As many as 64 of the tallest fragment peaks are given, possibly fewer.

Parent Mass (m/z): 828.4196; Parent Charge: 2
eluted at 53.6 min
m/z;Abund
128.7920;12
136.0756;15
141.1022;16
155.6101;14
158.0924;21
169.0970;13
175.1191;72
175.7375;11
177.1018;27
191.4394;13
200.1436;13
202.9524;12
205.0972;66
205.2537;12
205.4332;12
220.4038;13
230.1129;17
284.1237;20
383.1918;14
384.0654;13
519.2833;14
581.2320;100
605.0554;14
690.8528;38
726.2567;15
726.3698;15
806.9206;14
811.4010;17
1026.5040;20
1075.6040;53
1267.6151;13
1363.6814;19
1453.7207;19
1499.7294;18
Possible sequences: {"GFAPADVFVQWLQR + a sodium ion in place of a proton (+21.982 Da) (site open)": "40%", "other": "60%"}
Ion assignments: y_1 = 175.1191, y_8 = 1075.6040, y_11++ = 690.8528, y_12++ = 726.3698, b_2 = 205.0972, b_6 = 581.2320, y_1-NH3 = 158.0924, y_11-NH3 = 1363.6814, a_2 = 177.1018, AP-CO internal = 141.1022, AP internal = 169.0970

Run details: For digestion, trypsin was used. Acquisition was done on Q Exactive.